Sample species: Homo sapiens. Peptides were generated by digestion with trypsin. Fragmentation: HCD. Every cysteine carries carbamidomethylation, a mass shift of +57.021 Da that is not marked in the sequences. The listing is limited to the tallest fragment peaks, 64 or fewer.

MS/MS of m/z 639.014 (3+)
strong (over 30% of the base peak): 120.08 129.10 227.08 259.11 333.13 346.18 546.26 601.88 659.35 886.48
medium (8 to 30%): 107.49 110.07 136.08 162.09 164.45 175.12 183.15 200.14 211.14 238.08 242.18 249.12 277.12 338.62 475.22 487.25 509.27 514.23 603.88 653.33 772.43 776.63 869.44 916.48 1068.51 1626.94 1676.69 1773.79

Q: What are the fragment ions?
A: F immonium 120.08 | a1 162.09 | y1 175.12 | internal-PL-CO 183.15 | internal-PL 211.14 | a2 249.12 | b2-H2O 259.11 | b2 277.12 | y3 346.18 | y4 475.22 | b4 487.25 | y5 546.26 | y6 659.35 | y7 772.43 | y8-NH3 869.44 | y8 886.48 | b8 916.48

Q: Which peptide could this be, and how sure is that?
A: (+42.01)-FSPLTTNLINLLAENGR (prob. 0.99)

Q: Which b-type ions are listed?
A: b2, b4 and b8.

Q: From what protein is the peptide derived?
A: ATP synthase peripheral stalk subunit OSCP, mitochondrial (ATP5PO, P48047), residues 101 to 117.

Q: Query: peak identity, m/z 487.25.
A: At m/z 487.25: b4, corresponding to the first 4 residues (FSPL), charge 1+.

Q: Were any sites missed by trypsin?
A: It has none.